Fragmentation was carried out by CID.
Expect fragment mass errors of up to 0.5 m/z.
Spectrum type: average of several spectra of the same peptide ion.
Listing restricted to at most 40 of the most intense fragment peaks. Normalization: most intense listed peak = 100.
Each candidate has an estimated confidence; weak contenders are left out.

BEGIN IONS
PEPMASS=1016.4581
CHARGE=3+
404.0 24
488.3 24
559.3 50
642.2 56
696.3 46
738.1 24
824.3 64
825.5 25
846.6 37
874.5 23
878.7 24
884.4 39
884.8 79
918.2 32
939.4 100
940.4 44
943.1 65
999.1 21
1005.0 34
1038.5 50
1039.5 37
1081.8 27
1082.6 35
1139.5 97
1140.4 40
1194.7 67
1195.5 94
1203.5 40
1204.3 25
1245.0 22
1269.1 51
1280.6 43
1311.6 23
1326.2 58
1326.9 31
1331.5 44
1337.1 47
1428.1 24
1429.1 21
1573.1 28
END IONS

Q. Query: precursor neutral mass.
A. Multiplying (m/z − 1.00728) by 3 gives a neutral mass of 3046.352 Da.

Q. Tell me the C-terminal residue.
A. Arginine, symbol R.

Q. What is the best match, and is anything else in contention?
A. {"Q[-17.0265]WVNMQDDYHC[+57.0215]IYC[+57.0215]IVDQHAITVR": "very strong, 99%"}

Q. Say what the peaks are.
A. 488.3 y4+ | 559.3 y5+ | 642.2 b5+ | 696.3 y6+ | 738.1 y12++ | 824.3 y7+ | 846.6 y20+++ | 874.5 y14++ | 878.7 y21-H2O+++ or y21-NH3+++ | 884.4 y21+++ | 939.4 y8+ | 940.4 y8+ isotope | 943.1 y15++ | 1038.5 y9+ | 1039.5 y9+ isotope | 1081.8 y17++ | 1139.5 y18++ | 1203.5 y19++ | 1245.0 b19++ | 1269.1 y20++ | 1280.6 b20++ | 1311.6 y11+ | 1326.2 y21++ | 1337.1 b21++ | 1428.1 b23-H2O++